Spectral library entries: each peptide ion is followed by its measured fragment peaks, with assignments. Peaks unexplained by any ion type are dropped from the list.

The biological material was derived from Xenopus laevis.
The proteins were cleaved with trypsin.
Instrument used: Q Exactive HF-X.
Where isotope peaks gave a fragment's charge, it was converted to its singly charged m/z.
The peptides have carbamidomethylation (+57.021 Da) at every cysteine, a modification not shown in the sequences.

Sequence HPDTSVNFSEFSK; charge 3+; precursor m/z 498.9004
(102.055 128) <immonium E>
(110.071 360) <immonium H>
(120.081 1000) <immonium F>
(129.102 736) <y1-H2O>
(130.086 182) <y1-NH3>
(147.113 363) <y1>
(207.113 126) <int. FS-CO>
(216.134 92) <y2-H2O>
(217.082 74) <int. DT>
(217.097 54) <b4-H2O²⁺>
(234.145 224) <y2>
(235.108 62) <int. FS>
(235.119 242) <b2>
(332.135 117) <b3-H2O>
(381.212 216) <y3>
(433.183 49) <b4-H2O>
(451.192 52) <b4>
(492.250 74) <y4-H2O>
(510.257 92) <y4>
(520.215 402) <b5-H2O>
(538.225 257) <b5>
(597.289 228) <y5>
(637.291 73) <b6>
(733.326 55) <b7-H2O>
(744.355 164) <y6>
(751.339 123) <b7>
(841.372 93) <y7-NH3>
(858.396 138) <y7>
Probability: 99%

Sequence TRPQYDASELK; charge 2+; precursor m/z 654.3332
(102.055 87) <immonium E>
(129.102 201) <y1-H2O>
(130.086 126) <y1-NH3>
(147.113 279) <y1>
(241.130 78) <b2-NH3>
(260.196 128) <y2>
(547.308 38) <y5>
(761.356 163) <b6>
(919.422 59) <b8>
(1020.473 145) <a9>
(1048.469 520) <b9>
(1050.507 78) <y9>
(1161.553 130) <b10>
(1307.656 1000) <p>
Probability: 99%

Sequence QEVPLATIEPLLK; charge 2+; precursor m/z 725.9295
(101.071 113) <a1>
(102.055 120) <immonium E>
(129.102 191) <y1-H2O>
(147.113 122) <y1>
(183.149 208) <int. PL-CO>
(211.144 145) <int. PL>
(230.114 346) <a2>
(240.098 354) <b2-H2O>
(258.108 904) <b2>
(282.181 110) <int. PLA>
(339.166 301) <b3-H2O>
(340.150 153) <b3-NH3>
(357.176 300) <b3>
(383.230 66) <int. PLAT>
(470.334 696) <y4>
(599.377 190) <y5>
(625.353 196) <int. PLATIE>
(712.460 77) <y6>
(716.921 71) <p-H2O²⁺>
(813.511 116) <y7>
(884.545 294) <y8>
(1094.681 1000) <y10>
Probability: 99%